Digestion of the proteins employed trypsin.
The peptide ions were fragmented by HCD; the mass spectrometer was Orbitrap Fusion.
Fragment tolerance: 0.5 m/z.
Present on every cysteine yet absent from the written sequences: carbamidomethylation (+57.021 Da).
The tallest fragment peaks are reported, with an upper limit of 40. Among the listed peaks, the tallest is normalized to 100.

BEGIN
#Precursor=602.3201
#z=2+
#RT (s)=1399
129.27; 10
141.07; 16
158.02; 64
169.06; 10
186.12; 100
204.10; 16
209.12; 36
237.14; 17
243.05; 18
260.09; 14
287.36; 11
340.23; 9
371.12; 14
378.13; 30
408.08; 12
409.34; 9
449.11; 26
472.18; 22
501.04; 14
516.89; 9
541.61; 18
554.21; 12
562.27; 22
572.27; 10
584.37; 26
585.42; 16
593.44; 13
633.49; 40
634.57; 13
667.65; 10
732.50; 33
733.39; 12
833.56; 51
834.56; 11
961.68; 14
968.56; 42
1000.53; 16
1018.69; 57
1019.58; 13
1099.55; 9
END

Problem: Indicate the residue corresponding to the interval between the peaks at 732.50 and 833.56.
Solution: Here the gap is 101.06, a match for threonine (T) with its residue mass of 101.05.

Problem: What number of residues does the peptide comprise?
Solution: 13 residues.

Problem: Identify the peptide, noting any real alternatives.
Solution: NAGQTVALASSGK
Estimated confidence: 0.99

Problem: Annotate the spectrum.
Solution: 158.02 = a2+, 169.06 = b2-NH3+, 186.12 = b2+, 204.10 = y2+, 243.05 = b3+, 371.12 = b4+, 378.13 = y4+, 449.11 = y5+, 472.18 = b5+, 554.21 = b6-NH3+, 562.27 = y6+, 593.44 = parent-H2O++, 633.49 = y7+, 634.57 = y7+ iso1, 732.50 = y8+, 733.39 = y8+ iso1, 833.56 = y9+, 834.56 = y9+ iso1, 961.68 = y10+, 1000.53 = b11+, 1018.69 = y11+, 1019.58 = y11+ iso1

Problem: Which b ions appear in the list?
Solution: b2, b3, b4, b5 and b11.

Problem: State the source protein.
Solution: HAD family hydrolase (BK022_23540, A0A1S1P0Z0), residues 102 to 114 (not unique: other genes encoding it, 1).

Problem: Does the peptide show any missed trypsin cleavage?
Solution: None.

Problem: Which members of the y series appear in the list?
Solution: y2, y4, y5, y6, y7, y8, y9, y10 and y11.